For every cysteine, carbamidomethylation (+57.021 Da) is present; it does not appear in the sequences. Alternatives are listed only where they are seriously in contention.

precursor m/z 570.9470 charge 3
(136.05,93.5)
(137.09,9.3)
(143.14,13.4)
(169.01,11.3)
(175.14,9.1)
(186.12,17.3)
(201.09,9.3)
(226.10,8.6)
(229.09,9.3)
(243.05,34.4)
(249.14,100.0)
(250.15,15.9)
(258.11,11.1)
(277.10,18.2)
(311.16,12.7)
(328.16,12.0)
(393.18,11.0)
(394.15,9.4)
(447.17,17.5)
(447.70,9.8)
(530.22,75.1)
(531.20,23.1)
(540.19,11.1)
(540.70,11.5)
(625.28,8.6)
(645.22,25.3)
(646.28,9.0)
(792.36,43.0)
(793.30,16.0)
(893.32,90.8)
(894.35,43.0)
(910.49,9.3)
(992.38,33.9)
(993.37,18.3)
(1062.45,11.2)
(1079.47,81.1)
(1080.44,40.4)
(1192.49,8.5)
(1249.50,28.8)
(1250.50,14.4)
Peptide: YIGQGLSVTFDHMSR
Probability correct: 99%
Modifications: none
Chemical formula: C75H115N21O23S
Mass error: -0.2 ppm
Intensity explained: 80%
Bonds covered: 11 of 14
Precursor neutral mass: 1709.819 Da
Order not shown by the fragments: Y1-I2, G3-Q4, M13-S14
Fragment annotation:
(136.05,93.5) = imm(Y)
(137.09,9.3) = n/a
(143.14,13.4) = n/a
(169.01,11.3) = n/a
(175.14,9.1) = y1
(186.12,17.3) = n/a
(201.09,9.3) = n/a
(226.10,8.6) = n/a
(229.09,9.3) = n/a
(243.05,34.4) = n/a
(249.14,100.0) = a2
(250.15,15.9) = n/a
(258.11,11.1) = n/a
(277.10,18.2) = b2
(311.16,12.7) = n/a
(328.16,12.0) = n/a
(393.18,11.0) = y3
(394.15,9.4) = n/a
(447.17,17.5) = y7++
(447.70,9.8) = n/a
(530.22,75.1) = y4
(531.20,23.1) = y4 13C
(540.19,11.1) = n/a
(540.70,11.5) = y9++
(625.28,8.6) = y11++
(645.22,25.3) = y5
(646.28,9.0) = y5 13C
(792.36,43.0) = y6
(793.30,16.0) = y6 13C
(893.32,90.8) = y7
(894.35,43.0) = y7 13C
(910.49,9.3) = n/a
(992.38,33.9) = y8
(993.37,18.3) = y8 13C
(1062.45,11.2) = y9-NH3
(1079.47,81.1) = y9
(1080.44,40.4) = y9 13C
(1192.49,8.5) = y10
(1249.50,28.8) = y11
(1250.50,14.4) = y11 13C

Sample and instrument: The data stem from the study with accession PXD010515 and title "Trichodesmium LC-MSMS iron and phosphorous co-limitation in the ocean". Sample from Trichodesmium erythraeum IMS101. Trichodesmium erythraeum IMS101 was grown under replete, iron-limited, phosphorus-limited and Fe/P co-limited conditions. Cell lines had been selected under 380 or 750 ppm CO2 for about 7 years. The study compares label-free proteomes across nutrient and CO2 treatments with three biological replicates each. Conditions of this sample: strain: IMS101. The protein sample was treated with trypsin for digestion. The mass spectrometer used for acquisition was Orbitrap Fusion. Expect fragment mass errors of up to 0.5 m/z.